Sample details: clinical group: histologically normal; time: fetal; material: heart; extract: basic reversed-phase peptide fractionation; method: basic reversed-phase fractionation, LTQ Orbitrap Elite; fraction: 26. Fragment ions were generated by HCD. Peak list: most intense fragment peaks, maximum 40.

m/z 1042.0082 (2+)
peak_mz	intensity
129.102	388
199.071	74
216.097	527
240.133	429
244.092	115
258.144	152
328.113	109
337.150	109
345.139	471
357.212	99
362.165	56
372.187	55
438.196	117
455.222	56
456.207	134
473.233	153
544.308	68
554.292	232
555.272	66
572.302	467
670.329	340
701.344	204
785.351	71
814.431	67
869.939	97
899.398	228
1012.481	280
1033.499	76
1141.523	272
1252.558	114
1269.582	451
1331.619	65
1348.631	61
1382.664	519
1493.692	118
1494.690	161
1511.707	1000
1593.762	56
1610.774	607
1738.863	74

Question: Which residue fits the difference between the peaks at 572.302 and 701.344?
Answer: Taking the difference yields 129.042, in agreement with glutamate (E), residue mass 129.043.

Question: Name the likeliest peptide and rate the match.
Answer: TNEKVELQELNDRFANY
Match confidence: confident
Alternatives: none close

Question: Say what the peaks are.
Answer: y12+ 1511.707, y13+ 1610.774, b2+ 216.097, y11+ 1382.664, b3+ 345.139, b5+ 572.302, y10+ 1269.582, int. EK-H2O 240.133, y5+ 670.329, y8+ 1012.481, y9+ 1141.523, b5-H2O+ 554.292, y7+ 899.398, b6+ 701.344, y12-NH3+ 1494.690, b4+ 473.233, int. EK 258.144, b4-NH3+ 456.207, y12-H2O+ 1493.692, int. NE 244.092, y10-NH3+ 1252.558, b3-NH3+ 328.113, int. EKV 357.212, y14++ 869.939, precursor-NH3++ 1033.499, b2-NH3+ 199.071, y14+ 1738.863, y6+ 785.351, a5+ 544.308, b7+ 814.431, b5-NH3+ 555.272, y13-NH3+ 1593.762, b4-H2O+ 455.222, int. NEK 372.187

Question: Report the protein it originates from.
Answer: Vimentin (VIM, P08670), residues 101 to 117 (shared; other genes: 1).